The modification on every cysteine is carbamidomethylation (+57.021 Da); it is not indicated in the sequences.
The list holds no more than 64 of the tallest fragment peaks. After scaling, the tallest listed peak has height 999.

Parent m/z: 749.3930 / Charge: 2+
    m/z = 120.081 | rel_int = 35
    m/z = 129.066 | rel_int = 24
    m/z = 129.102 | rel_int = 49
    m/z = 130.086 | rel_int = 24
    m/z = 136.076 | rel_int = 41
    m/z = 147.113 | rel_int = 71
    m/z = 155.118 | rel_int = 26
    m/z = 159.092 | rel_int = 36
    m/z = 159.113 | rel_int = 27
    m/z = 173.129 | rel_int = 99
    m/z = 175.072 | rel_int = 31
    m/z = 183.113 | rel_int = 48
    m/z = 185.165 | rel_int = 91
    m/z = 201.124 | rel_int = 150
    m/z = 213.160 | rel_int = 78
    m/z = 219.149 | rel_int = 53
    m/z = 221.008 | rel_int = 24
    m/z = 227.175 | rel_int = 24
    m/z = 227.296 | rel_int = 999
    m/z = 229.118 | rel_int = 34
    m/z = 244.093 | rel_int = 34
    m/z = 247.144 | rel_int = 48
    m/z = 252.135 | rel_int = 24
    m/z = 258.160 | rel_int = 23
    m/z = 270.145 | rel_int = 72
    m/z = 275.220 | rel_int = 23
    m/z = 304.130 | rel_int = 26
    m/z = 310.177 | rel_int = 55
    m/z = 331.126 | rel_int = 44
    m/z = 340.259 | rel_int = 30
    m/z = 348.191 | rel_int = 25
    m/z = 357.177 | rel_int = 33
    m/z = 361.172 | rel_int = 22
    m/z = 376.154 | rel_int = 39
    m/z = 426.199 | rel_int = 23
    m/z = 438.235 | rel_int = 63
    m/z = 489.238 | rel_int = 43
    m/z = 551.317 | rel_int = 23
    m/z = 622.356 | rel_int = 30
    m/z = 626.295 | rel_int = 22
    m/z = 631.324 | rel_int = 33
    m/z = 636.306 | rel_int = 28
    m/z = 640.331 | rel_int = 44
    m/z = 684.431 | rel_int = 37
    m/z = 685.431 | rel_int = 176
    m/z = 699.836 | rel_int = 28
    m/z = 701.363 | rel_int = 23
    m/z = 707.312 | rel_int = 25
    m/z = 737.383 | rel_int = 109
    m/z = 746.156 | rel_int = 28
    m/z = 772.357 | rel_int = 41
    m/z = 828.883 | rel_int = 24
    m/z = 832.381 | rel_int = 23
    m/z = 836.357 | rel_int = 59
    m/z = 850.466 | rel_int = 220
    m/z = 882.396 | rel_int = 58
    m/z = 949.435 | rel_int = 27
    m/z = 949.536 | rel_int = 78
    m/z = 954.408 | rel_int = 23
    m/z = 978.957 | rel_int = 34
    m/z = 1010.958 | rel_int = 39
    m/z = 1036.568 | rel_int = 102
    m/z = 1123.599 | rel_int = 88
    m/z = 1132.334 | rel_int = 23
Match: LSSSSSVIDALQYK
Estimated confidence: 99%
Chemical formula: C65H108N16O24
Precursor error: -0.5 ppm
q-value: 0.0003
Protein's organism: Homo sapiens
Precursor neutral mass: 1496.771 Da
Peaks accounted for:
y(1)+: 147.113
y(2)+: 310.177
y(3)+: 438.235
y(4)+: 551.317
y(5)+: 622.356
y(6)+: 737.383
y(7)+: 850.466
y(8)+: 949.536
y(9)+: 1036.568
y(10)+: 1123.599
b(2)+: 201.124
y(1)-H2O+: 129.102
y(1)-NH3+: 130.086
y(12)-H2O++: 640.331
b(2)-H2O+: 183.113
b(3)-H2O+: 270.145
b(4)-H2O+: 357.177
a(2)+: 173.129
internal SSSV: 361.172
Imm-Y: 136.076

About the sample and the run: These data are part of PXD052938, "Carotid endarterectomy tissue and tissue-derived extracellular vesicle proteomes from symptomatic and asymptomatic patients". The sample is from Homo sapiens. The sample was digested using trypsin. Spectra from Orbitrap Exploris 480, fragmentation method HCD.